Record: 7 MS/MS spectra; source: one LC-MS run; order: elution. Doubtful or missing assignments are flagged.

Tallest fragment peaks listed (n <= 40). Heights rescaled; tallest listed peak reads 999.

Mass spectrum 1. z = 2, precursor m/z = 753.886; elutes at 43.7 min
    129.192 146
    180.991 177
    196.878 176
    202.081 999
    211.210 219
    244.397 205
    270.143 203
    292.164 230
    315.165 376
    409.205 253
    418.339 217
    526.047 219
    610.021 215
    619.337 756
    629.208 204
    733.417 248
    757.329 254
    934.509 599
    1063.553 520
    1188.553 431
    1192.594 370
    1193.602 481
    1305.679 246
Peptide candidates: unassigned

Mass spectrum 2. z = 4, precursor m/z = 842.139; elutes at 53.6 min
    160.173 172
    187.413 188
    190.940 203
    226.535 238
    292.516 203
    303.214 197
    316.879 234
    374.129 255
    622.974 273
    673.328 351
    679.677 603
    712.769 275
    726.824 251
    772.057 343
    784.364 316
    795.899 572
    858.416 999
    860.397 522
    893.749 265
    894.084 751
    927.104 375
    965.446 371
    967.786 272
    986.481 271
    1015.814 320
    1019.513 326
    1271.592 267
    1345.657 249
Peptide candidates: no confident match

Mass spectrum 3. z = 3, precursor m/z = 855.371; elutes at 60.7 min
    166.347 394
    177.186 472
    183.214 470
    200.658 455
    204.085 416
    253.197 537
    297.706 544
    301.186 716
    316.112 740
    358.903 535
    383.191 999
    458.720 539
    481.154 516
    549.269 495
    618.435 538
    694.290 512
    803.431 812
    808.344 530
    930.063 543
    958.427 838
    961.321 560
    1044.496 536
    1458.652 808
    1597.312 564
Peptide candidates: none found

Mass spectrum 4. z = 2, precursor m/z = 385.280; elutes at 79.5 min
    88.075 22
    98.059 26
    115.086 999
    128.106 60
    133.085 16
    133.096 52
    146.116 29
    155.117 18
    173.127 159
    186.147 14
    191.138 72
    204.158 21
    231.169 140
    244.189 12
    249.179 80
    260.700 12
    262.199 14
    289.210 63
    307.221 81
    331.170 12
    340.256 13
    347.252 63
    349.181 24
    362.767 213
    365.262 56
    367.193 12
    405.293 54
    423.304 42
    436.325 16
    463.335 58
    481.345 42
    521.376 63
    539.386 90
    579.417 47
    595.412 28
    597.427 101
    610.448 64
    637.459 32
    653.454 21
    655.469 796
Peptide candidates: unidentified

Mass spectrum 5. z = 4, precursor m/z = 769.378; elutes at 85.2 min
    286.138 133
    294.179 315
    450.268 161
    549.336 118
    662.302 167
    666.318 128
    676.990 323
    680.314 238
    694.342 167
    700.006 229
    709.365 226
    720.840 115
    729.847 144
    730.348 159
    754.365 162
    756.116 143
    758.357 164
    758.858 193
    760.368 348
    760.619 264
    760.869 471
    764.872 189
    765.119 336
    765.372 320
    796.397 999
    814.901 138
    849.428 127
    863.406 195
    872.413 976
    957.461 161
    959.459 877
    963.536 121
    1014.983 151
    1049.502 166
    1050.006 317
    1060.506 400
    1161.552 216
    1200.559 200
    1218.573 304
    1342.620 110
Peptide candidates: not identified

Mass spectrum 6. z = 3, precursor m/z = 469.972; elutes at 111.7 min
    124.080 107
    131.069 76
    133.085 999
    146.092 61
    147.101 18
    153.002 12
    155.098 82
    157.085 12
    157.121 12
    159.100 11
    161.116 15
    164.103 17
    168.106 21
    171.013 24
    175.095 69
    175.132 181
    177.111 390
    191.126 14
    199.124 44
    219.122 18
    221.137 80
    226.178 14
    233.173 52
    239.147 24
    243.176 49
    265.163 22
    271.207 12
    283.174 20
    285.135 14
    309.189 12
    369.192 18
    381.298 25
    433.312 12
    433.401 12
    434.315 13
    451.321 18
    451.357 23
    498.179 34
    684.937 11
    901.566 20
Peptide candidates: no reliable match

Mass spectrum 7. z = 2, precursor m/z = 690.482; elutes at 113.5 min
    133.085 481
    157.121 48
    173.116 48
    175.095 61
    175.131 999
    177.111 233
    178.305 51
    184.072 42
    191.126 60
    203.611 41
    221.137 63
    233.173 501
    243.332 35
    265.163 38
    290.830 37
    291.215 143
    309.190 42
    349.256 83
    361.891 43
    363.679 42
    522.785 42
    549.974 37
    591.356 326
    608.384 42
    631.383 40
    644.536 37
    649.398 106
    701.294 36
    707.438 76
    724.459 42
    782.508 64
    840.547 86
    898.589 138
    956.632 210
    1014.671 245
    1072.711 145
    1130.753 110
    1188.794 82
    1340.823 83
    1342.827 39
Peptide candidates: none found

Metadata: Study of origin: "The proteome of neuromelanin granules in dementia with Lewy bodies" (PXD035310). organism=Homo sapiens. Exploratory study of the proteome of neuromelanin granules and the surrounding substantia nigra tissue, isolated by laser microdissection from post-mortem brains of dementia with Lewy bodies cases and healthy controls. Global label-free data-dependent proteomics was validated by targeted parallel reaction monitoring. For digestion, trypsin was used. Fragmentation was carried out by HCD, with Orbitrap Fusion Lumos as the instrument.